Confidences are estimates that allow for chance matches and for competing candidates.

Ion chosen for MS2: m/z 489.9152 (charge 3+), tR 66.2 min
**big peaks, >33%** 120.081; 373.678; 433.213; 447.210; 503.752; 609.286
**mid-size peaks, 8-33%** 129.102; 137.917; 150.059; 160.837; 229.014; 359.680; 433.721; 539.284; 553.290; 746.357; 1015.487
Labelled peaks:
503.752: b7²⁺
447.210: b6²⁺
373.678: b5²⁺
120.081: immonium F
609.286: b4
553.290: b8²⁺
150.059: y1
746.357: b5
Likeliest peptide: REWHHFLVVNM
Assignment confidence: confident
Modified residues: none
Molecular formula: C68H98N20O15S
Calculated mass: 1466.7241 Da
Mass error: -0.2 ppm
Backbone bonds with an ion: 6 of 10
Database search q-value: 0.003
Taxon: Homo sapiens
Precursor neutral mass: 1466.724 Da
Order not fixed by the main ion series: R1-H4, V9-N10

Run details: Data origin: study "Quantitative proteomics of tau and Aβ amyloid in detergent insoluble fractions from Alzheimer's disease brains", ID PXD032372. The sample material stems from Homo sapiens. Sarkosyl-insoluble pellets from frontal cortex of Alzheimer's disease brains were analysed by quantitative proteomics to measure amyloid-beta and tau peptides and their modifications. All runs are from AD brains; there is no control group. The sample: material: frontal cortex; clinical group: Alzheimer's disease. Cleavage enzyme: Lys-N. Precursors were fragmented using HCD; instrument: Orbitrap Eclipse.